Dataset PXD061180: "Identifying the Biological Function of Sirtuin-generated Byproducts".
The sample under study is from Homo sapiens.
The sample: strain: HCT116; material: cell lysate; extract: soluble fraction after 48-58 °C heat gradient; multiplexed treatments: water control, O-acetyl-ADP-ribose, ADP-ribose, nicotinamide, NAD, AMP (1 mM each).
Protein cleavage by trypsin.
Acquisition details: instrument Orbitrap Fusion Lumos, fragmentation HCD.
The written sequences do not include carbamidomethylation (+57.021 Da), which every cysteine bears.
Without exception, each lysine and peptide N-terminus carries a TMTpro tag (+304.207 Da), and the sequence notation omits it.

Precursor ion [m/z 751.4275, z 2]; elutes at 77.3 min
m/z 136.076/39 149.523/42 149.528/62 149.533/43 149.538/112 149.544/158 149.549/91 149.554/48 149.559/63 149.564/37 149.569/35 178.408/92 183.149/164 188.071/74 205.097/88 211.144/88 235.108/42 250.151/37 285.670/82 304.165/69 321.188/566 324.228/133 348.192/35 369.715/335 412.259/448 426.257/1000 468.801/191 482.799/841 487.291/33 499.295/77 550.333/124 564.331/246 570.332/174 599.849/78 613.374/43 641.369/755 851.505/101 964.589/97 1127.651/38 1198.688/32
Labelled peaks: immonium Y at 136.076 | int PI-CO at 183.149 | y1 at 205.097 | int PI at 211.144 | int YA at 235.108 | y2 at 304.165 | int PIL at 324.228 | int LYA at 348.192 | b5 2+ at 369.715 | b6 2+ at 426.257 | b7 2+ at 482.799 | int PILY at 487.291 | b2 at 499.295 | b8 2+ at 564.331 | b3 at 570.332 | b9 2+ at 599.849 | a4 at 613.374 | b4 at 641.369 | b6 at 851.505 | b7 at 964.589 | b8 at 1127.651 | b9 at 1198.688
Peptide call: GHAAPILYAVW
Chance of being right: 0.99
Could also be: nothing close
PTMs: only the fixed ones | Elemental formula: C67[13C]7H109N15[15N]2O16 | Calculated monoisotopic mass: 1500.8414 Da | Error: -0.6 ppm | Explained intensity: 66% | Bond coverage: 9 of 10 | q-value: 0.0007 | Protein match: Transketolase (TKT, P29401) | Organism: Homo sapiens